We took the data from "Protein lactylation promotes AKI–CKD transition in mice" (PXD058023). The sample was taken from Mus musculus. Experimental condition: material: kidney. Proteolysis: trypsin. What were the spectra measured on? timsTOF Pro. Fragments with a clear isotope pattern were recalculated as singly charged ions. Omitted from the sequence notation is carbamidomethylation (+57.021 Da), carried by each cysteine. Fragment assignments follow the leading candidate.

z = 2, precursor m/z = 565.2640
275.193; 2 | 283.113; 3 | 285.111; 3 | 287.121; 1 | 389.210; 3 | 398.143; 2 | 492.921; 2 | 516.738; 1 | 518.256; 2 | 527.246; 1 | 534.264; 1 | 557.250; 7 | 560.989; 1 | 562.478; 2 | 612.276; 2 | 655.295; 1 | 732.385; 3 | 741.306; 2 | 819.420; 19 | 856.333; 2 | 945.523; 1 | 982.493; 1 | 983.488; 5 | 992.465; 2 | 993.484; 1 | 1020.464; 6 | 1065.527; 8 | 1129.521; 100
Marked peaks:
389.210  y3 +DVR
518.256  y4 +E
732.385  y5 +K[hydroxyisobutyryl]
819.420  y6 +S
982.493  y7 +Y
398.143  b3 +M[Oxidation]YS
612.276  b4 +K[hydroxyisobutyryl]
741.306  b5 +E
856.333  b6 +D
283.113  a2
1129.521  parent
Best match: M[Oxidation]YSK[hydroxyisobutyryl]EDVR
Est. probability: 90%
Modified residues: oxidation on M1 and hydroxyisobutyrylation on K4; Monoisotopic mass: 1128.5121 Da; Explained intensity: 75%; Backbone bonds with an ion: 6 of 7; Protein match: Sulfite oxidase, mitochondrial (Suox, Q8R086); Taxon: Mus musculus; Observed mass: 1128.513 Da; Order taken from the database: V7-R8